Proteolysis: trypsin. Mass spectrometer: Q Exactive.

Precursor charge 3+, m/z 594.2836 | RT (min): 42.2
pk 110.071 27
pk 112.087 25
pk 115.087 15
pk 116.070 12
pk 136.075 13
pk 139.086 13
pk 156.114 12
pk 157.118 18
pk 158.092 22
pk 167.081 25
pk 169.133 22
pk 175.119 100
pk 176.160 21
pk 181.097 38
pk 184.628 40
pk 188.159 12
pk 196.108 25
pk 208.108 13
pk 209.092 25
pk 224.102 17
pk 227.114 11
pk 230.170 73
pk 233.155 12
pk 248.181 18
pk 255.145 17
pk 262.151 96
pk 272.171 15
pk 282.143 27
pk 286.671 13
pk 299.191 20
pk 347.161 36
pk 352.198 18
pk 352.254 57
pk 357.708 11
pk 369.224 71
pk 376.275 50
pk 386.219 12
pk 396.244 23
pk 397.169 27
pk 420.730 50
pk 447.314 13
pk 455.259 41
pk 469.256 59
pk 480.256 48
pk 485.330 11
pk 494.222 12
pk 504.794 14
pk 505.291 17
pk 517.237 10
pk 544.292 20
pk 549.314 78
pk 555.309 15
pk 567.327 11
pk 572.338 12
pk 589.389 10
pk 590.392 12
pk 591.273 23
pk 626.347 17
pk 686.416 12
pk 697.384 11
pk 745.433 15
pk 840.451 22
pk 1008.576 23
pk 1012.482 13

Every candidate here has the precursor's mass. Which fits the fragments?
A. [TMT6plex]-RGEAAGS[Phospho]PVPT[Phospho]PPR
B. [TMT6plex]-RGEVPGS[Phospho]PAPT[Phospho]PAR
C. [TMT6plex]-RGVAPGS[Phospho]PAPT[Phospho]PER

Pick A, [TMT6plex]-RGEAAGS[Phospho]PVPT[Phospho]PPR. Match counts for b and y ions: 7 for A, 3 for B and 1 for C.

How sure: near certain
Peak identities: {"y(1)": 175.119, "y(5)-H3PO4": 549.314, "whole tag": 230.170, "y(3)": 369.224, "b(8)-H3PO4^2": 469.256, "b(7)-H3PO4^2": 420.730, "imm R-NH3": 112.087, "y(1)-NH3": 158.092, "b(7)-H3PO4": 840.451, "y(3)-NH3": 352.198, "y(2)-NH3": 255.145, "b(4)-NH3": 626.347, "y(2)": 272.171, "y(7)-H3PO4": 745.433, "b(3)-NH3": 555.309, "b(3)^2": 286.671, "b(6)^2": 386.219, "b(3)": 572.338, "b(5)^2": 357.708, "b(5)-NH3": 697.384}